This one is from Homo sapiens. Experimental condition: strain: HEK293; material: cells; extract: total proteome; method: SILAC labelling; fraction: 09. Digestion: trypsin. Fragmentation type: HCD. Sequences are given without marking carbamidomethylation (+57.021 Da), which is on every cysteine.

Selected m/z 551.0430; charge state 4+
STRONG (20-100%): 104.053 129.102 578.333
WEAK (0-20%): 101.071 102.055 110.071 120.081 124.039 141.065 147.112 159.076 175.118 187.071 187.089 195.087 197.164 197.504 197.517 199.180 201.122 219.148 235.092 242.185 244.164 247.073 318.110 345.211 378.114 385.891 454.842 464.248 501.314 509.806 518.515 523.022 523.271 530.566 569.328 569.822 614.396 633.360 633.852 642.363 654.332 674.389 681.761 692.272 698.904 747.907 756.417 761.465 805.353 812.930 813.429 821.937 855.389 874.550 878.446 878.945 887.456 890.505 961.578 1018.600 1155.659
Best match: LKGEMMDLQHGSLFLRTPK
Posterior probability: 99%
Modified residues: none | Calculated mass: 2200.1497 Da | Bond coverage: 16 of 18 | Taxon: Homo sapiens | Measured neutral mass: 2200.143 Da | Residues whose order the peaks leave open: L1-K2, G3-E4
Matched peaks:
y1-H2O+: 129.102
imm M: 104.053
y10++: 578.333
y14++: 821.937
y13++: 756.417
imm H: 110.071
y9+: 1018.600
imm F: 120.081
y15++: 887.456
internal-GE: 187.071
internal-GE-CO: 159.076
y10+: 1155.659
y6+: 761.465
y12++: 698.904
y5+: 614.396
y11-NH3++: 633.852
internal-GEM: 318.110
y2+: 244.164
y9++: 509.806
internal-MMD: 378.114
y8+: 961.578
b7+: 805.353
imm E: 102.055
imm Q: 101.071
b2+: 242.185
y4+: 501.314
internal-HG: 195.087
y11-H2O++: 633.360
y3+: 345.211
y7+: 874.550
y14-NH3++: 813.429
y13-NH3++: 747.907
y10+++: 385.891
y1+: 147.112
internal-MD: 247.073
y15-NH3++: 878.945
y10-NH3++: 569.822
internal-SL: 201.122
y11++: 642.363
y10-H2O++: 569.328
y14-H2O++: 812.930
y15-H2O++: 878.446